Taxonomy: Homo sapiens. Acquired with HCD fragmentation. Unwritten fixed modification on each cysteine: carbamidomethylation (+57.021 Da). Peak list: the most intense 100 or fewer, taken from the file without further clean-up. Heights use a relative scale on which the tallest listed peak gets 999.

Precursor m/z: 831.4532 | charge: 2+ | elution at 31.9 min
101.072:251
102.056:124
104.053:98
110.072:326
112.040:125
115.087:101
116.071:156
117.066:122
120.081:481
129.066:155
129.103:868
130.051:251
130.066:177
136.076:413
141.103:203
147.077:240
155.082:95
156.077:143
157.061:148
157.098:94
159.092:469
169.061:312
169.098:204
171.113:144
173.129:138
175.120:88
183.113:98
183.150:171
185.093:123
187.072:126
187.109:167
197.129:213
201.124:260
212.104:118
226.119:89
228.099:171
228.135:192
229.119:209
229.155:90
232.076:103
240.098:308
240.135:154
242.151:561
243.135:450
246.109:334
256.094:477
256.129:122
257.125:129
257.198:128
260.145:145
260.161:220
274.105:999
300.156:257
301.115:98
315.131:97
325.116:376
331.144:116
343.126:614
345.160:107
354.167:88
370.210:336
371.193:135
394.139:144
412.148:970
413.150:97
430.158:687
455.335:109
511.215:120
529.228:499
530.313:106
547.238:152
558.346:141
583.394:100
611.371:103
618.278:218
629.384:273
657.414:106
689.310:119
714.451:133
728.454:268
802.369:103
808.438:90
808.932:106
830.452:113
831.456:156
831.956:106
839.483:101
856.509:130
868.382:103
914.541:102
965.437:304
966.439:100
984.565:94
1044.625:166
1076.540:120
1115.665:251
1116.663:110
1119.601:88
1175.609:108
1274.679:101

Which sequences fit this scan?
(ac)-SGSSSVAAMKKVVQQL, probability 99%

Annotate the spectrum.
imm. Q (101.072); a1 (102.056); imm. M (104.053); b1 (130.051); b2-H2O (169.061); b2 (187.072); y2-H2O (242.151); y2-NH3 (243.135); a3 (246.109); b3-H2O (256.094); y2 (260.161); b3 (274.105); b4-H2O (343.126); y3-H2O (370.210); y3-NH3 (371.193); b5-H2O (430.158); int KKVV (455.335); b6-H2O (529.228); b6 (547.238); b7 (618.278); b8 (689.310); y6 (714.451); precursor^2+ (831.456); precursor^2+ isotope (831.956); y9 (1044.625); b11 (1076.540); y10 (1115.665); y10 isotope (1116.663); b12 (1175.609); b13 (1274.679)

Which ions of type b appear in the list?
b1, b2, b3, b6, b7, b8, b11, b12 and b13.

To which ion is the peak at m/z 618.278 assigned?
mz=618.278; ion=b7; description=the first 7 residues (SGSSSVA), charge 1+

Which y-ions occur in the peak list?
y2, y6, y9 and y10.

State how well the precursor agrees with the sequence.
The calculated m/z is 831.4482, so the error is +6.0 ppm.